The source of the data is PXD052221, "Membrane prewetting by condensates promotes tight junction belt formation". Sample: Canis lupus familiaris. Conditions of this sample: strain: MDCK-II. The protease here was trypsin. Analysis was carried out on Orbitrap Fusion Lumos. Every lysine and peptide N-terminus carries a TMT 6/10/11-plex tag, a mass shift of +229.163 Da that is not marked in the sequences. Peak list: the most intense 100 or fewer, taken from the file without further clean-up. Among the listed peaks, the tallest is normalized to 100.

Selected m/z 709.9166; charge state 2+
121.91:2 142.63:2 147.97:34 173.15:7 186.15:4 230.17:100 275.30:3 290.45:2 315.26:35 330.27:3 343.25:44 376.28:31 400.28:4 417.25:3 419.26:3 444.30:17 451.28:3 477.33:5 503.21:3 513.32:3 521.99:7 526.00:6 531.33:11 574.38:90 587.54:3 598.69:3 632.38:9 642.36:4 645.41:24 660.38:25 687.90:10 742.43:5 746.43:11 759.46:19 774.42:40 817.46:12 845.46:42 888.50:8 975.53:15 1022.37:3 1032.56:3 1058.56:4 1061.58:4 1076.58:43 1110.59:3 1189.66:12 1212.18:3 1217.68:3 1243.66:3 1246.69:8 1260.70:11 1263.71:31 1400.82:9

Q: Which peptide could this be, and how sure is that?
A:
1) ITSENAPTK, probability 99%

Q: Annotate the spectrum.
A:
230.17  whole tag
315.26  a1
343.25  b1
376.28  y1
444.30  b2
477.33  y2
513.32  b3-18
531.33  b3
574.38  y3
632.38  a4
642.36  b4-18
645.41  y4
660.38  b4
742.43  y5-17
746.43  a5
759.46  y5
774.42  b5
817.46  a6
845.46  b6
888.50  y6
975.53  y7
1058.56  y8-18
1076.58  y8

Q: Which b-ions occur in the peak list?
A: b1, b2, b3, b4, b5 and b6.

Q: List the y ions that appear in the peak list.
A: y1, y2, y3, y4, y5, y6, y7 and y8.

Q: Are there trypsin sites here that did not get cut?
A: Missed sites: 0.